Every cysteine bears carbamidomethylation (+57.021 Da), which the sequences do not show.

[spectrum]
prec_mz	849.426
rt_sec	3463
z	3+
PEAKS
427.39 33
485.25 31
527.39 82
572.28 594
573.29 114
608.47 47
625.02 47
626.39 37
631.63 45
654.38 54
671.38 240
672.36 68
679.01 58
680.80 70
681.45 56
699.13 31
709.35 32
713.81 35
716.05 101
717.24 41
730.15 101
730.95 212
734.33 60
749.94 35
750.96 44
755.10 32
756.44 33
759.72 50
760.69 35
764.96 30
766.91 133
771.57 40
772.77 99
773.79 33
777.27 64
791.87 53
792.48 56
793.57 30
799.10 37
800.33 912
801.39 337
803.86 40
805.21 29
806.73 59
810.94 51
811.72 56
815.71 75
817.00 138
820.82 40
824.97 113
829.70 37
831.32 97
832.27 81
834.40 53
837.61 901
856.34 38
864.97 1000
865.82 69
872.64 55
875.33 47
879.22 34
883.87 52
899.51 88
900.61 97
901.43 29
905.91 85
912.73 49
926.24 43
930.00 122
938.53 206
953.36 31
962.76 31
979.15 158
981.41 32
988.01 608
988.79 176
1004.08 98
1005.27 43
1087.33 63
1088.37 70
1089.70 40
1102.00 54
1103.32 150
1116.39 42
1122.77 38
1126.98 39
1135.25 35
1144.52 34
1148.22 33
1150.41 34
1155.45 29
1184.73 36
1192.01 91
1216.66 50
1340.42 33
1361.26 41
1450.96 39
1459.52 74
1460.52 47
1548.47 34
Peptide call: TEPVS[Phospho]PLAEVQEVSTVEVPNTLK
Conf.: 80%
Next best: T[Phospho]EPVSPLAEVQEVSTVEVPNTLK 10%
Source protein: PHD finger protein 20 (Phf20, Q8BLG0) | Location: 414-436 | Measured neutral mass: 2545.256 Da
Marked peaks under the best match: {"y5": 572.28, "y6": 671.38, "y7": 800.33, "y8": 899.51, "b8": 875.33, "b10": 1103.32, "b13": 1459.52, "b13 2+": 730.15, "b17 2+": 938.53, "b18 2+": 988.01, "b8-H3PO4": 777.27, "b16-H2O 2+": 864.97, "b18-H2O 2+": 979.15, "b22-H2O 2+ or b22-NH3 2+": 1192.01, "parent-H3PO4 3+": 817.00, "y5 M+1": 573.29, "y6 M+1": 672.36, "y7 M+1": 801.39, "b13 M+1": 1460.52}

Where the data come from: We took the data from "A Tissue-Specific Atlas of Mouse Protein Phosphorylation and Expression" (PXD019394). Sample species: Mus musculus. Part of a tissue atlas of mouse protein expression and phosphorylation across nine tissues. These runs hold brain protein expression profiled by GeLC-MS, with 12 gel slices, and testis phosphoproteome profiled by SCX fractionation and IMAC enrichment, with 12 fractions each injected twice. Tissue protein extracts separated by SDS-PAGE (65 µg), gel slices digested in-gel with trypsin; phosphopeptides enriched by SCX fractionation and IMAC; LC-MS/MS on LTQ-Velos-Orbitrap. Sample details: run type: fraction series; material: testis; extract: phosphopeptides, SCX-IMAC enrichment; fraction: 3. Proteolysis: trypsin. The fragmentation method was CID. Fragments were measured at unit resolution, so match them within 0.5 m/z.